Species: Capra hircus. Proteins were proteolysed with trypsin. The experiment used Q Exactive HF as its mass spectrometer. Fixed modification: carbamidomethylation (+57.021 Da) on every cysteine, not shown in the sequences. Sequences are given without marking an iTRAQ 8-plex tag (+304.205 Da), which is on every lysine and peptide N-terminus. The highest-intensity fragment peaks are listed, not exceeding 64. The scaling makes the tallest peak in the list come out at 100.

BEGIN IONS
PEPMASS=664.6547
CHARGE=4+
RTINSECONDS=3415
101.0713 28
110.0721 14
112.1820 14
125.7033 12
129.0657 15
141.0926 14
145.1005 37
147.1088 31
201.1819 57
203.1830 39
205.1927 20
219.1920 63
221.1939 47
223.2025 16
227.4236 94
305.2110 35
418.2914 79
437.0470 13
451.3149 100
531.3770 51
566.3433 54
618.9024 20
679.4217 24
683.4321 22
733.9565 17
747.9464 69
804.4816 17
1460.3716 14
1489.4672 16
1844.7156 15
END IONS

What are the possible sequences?
IIVSSKEEIQQLLDK
Confidence: 99%

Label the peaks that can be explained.
451.3149 y1 | 418.2914 b1 | 747.9464 b8^2 | 566.3433 y2 | 531.3770 b2 | 305.2110 cleaved tag | 101.0713 Q immonium | 679.4217 y3 | 683.4321 b7^2 | 618.9024 b6^2 | 804.4816 b9^2

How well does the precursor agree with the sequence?
theoretical_mz=664.6569; error=-3.4 ppm.

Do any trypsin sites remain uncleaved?
missed=1; after K6.

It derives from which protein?
Nesprin-1 (SYNE1, A0A452EW00), residues 6620 to 6634; it is shared, with other genes numbering 2.

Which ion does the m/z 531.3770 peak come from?
It is b2 at m/z 531.3770: the first 2 residues (II), charge 1+.